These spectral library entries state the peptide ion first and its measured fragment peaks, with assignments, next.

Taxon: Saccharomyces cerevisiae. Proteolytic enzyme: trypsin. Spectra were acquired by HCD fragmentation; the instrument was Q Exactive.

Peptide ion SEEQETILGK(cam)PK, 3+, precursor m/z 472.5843
244.165=10000 "y2"
129.102=8848 "y1-H2O"
486.302=7734 "y4"
599.385=7310 "y5"
136.075=6230
226.118=5234
189.086=5137 "a2"
186.123=4331
187.143=4270
217.081=4258 "b2"
240.097=3579
147.112=3193 "y1"
120.080=2678
429.280=2615 "y3"
258.107=2367
542.365=2350
226.154=2102 "y2-H2O"
154.049=2061
169.096=2041
666.281=1991
126.055=1973
195.076=1971
130.086=1960 "y1-NH3"
846.411=1920
241.081=1823
201.123=1752
213.086=1738
171.076=1653
175.118=1632
369.139=1600
407.228=1549
712.469=1383 "y6"
141.102=991
660.417=966
686.259=966 "b6-H2O"
129.065=884
470.188=843
159.076=825
198.123=816
813.513=795 "y7"
215.139=768
249.159=743
782.413=709
372.223=696
730.274=681
339.202=670
274.103=668
603.223=661 "b5"
147.076=650
143.118=626
452.176=619
745.362=585
199.180=582
777.511=580
199.070=572 "b2-H2O"
173.128=572
655.450=558
328.113=555 "b3-H2O"
243.144=555
576.275=550
1037.130=534
817.220=530
261.122=525
300.196=517 "y5++"
Estimated confidence: fairly high, 90%